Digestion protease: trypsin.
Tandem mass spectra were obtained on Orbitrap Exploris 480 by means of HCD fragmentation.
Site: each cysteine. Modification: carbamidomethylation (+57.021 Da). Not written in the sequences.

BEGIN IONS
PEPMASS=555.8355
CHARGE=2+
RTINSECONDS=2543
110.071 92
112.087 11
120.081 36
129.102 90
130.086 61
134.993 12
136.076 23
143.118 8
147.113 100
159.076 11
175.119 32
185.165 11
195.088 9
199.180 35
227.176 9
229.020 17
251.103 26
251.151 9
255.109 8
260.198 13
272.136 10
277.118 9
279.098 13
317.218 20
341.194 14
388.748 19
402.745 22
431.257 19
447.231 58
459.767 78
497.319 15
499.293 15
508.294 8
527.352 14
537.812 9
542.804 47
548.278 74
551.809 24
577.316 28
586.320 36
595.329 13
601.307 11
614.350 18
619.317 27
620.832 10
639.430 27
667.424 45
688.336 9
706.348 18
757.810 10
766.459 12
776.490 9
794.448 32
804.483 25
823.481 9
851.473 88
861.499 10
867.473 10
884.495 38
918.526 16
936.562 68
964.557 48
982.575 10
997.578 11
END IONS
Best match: LLNRPAEGLK
Assignment confidence: near certain
Share of listed intensity explained: 41% | Backbone bonds with an ion: 6 of 9 | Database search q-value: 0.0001 | Residues the ladder does not order: N3-R4, P5-E7
Fragment matches: {"y1 +K": 147.113, "y2 +L": 260.198, "y3 +G": 317.218, "y6 +PAE": 614.350, "y8 +NR": 884.495, "y9 +L": 997.578, "y9^2": 499.293, "b2 +LL": 227.176, "b4 +NR": 497.319, "b7 +PAE": 794.448, "b8 +G": 851.473, "b9 +L": 964.557, "y1-H2O": 129.102, "y1-NH3": 130.086, "y8-NH3": 867.473, "a2": 199.180, "a7": 766.459, "a8": 823.481, "a9": 936.562, "imm(R-NH3)": 112.087}